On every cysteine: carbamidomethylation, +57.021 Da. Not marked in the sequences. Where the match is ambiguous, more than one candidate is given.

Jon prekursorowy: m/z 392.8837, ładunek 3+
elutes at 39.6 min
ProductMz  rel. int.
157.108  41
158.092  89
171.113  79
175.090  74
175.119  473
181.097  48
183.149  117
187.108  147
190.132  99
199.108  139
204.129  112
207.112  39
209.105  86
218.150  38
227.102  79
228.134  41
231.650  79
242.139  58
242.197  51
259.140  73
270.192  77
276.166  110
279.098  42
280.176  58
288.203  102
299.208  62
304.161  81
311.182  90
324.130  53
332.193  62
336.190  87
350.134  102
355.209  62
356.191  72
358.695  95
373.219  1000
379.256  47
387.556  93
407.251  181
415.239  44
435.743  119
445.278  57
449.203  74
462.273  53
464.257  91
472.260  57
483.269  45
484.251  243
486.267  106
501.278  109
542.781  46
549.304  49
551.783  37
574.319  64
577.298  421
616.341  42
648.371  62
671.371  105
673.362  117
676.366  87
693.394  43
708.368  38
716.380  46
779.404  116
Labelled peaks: 175.119 = y1, 276.166 = y2, 373.219 = y3, 501.278 = y4, 299.208 = b3, 462.273 = b4, 577.298 = b5, 676.366 = b6, 157.108 = y1-H2O, 158.092 = y1-NH3, 259.140 = y2-NH3, 355.209 = y3-H2O, 356.191 = y3-NH3, 483.269 = y4-H2O, 484.251 = y4-NH3, 242.139 = y4-H2O++, 549.304 = a5, 648.371 = a6, 171.113 = int VA, 181.097 = int PT-H2O, 199.108 = int PT, 228.134 = int VQ, 279.098 = int YD, 350.134 = int AYD, 449.203 = int VAYD
Rank 1: KVAYDVQPTR (very strong)
Monoisotopic mass: 1175.6299 Da | Mass error: -0.5 ppm | Bond coverage: 7 of 9 | From protein: DNA-directed RNA polymerase subunit alpha (rpoA, Q5LW32) | Species: Ruegeria pomeroyi | Order taken from the database: K1-A3

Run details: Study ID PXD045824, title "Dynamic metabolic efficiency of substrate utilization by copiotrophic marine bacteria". Species in the dataset: Alteromonas macleodii and Ruegeria pomeroyi DSS-3. Conditions of this sample: strain: DSS-3; material: cells; medium: glucose + acetate. The protein sample was treated with trypsin for digestion. The mass spectrometer was Orbitrap Fusion.